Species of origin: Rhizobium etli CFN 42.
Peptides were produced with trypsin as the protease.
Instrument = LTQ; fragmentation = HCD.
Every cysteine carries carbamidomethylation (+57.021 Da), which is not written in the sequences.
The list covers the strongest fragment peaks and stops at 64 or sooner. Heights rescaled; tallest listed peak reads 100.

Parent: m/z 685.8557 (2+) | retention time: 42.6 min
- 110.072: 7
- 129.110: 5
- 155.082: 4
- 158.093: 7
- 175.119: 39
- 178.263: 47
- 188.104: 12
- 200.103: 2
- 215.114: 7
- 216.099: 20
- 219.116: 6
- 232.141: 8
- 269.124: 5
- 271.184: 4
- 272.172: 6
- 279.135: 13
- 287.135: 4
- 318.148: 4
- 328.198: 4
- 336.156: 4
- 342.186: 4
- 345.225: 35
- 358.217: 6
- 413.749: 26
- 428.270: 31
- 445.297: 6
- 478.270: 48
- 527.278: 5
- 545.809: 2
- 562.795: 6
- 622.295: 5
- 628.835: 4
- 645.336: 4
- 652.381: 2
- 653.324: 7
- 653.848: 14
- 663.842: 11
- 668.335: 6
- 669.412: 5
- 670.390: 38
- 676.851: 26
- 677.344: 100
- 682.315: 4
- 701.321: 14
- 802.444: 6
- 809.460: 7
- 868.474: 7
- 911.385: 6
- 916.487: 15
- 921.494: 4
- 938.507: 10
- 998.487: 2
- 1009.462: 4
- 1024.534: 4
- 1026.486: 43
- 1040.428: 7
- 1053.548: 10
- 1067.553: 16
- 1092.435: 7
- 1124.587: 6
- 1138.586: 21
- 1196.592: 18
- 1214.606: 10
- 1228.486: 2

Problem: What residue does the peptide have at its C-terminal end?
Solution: The residue is arginine (R).

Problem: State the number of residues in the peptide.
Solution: 12 residues long.

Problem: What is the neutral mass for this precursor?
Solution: 1369.697 Da [(m/z − 1.00728) × 2].

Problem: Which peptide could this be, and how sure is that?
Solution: NTAEERPVEIGR
Confidence: 99%

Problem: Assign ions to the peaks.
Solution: 175.119 [y1]; 232.141 [y2]; 345.225 [y3]; 670.390 [y6]; 413.749 [y7++]; 478.270 [y8++]; 628.835 [y11++]; 216.099 [b2]; 287.135 [b3]; 701.321 [b6]; 1026.486 [b9]; 1196.592 [b11]; 158.093 [y1-NH3]; 215.114 [y2-NH3]; 328.198 [y3-NH3]; 652.381 [y6-H2O]; 809.460 [y7-NH3]; 938.507 [y8-NH3]; 1067.553 [y9-NH3]; 1138.586 [y10-NH3]; 269.124 [b3-H2O]; 1009.462 [b9-NH3]; 188.104 [a2]; 998.487 [a9]; 676.851 [precursor-H2O++]; 677.344 [precursor-NH3++]

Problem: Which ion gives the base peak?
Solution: At m/z 677.344: precursor-NH3++, corresponding to the whole peptide after loss of ammonia.